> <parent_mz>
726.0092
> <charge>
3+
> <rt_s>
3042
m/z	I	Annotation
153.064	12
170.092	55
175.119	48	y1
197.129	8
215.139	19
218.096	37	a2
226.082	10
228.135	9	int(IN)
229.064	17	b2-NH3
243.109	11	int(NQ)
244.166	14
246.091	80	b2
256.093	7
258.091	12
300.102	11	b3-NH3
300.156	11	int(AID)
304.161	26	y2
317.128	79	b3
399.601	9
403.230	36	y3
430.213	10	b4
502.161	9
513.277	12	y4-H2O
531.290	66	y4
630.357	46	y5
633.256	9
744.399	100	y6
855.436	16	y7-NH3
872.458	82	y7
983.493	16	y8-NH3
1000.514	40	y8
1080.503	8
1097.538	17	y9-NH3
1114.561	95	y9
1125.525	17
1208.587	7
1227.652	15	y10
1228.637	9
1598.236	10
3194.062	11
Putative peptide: NMAIDMGSEINQQNVQVER, probability 99%
Elemental formula: C87H146N28O33S2 | Calculated monoisotopic mass: 2175.0049 Da | Explained intensity: 80% | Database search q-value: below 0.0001 | Precursor neutral mass: 2175.006 Da | Order not fixed by the main ion series: N1-M2, D5-E9

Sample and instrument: Source organism: Schistosoma mansoni. The study maps the proteins of the esophagus and gut of adult Schistosoma mansoni to find vaccine candidates targeted by protective immunity. Dissected esophageal fragments and male heads were compared by shotgun proteomics with the posterior third of the male body, used as a reference proteome for relative quantification. Conditions of this sample: material: esophageal fragment; time: adult, 45 days after mouse infection. The protein sample was treated with trypsin for digestion.